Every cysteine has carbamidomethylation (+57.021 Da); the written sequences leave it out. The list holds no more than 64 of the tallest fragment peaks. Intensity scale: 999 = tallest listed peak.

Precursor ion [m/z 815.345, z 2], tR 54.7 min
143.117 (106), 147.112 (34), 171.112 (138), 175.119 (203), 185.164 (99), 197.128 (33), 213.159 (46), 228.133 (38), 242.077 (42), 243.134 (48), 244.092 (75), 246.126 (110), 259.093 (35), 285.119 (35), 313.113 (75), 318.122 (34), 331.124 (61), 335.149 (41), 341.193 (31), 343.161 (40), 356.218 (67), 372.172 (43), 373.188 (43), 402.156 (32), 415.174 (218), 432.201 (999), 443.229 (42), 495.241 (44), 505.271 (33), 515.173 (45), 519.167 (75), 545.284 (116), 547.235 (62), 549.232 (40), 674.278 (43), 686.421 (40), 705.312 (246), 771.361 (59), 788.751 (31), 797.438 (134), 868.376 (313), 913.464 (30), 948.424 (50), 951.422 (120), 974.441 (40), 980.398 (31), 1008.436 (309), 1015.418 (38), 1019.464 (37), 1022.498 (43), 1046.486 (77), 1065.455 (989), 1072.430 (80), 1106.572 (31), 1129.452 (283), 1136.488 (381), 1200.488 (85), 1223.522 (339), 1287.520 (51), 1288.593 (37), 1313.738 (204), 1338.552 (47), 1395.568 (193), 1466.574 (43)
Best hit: VAGDSAGGM(ox)YCIPCR
Posterior probability: 99%
Next best: none in contention
Modified residues: oxidation on M9; Elemental formula: C65H104N20O23S3; Intensity explained: 71%; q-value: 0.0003; Neutral mass: 1628.675 Da; Cleavage: one end was not made by the enzyme; Order not fixed by the main ion series: V1-A2
Peak assignments:
143.117,a2
171.112,b2
175.119,y1
228.133,b3
244.092,internal AGD
318.122,y2-NH3
331.124,internal AGDS
335.149,y2
343.161,b4
415.174,y3-NH3
432.201,y3
545.284,y4
705.312,y5
868.376,y6
1008.436,y8-CH4SO
1015.418,y7
1065.455,y9-CH4SO
1072.430,y8
1129.452,y9
1136.488,y10-CH4SO
1200.488,y10
1223.522,y11-CH4SO
1287.520,y11
1338.552,y12-CH4SO
1395.568,y13-CH4SO

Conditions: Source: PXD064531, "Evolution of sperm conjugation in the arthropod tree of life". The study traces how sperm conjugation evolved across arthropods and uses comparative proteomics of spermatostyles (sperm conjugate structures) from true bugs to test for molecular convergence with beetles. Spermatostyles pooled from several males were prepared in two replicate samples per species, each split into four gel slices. Enzyme used for proteolysis: trypsin. Spectra from Orbitrap Fusion Lumos.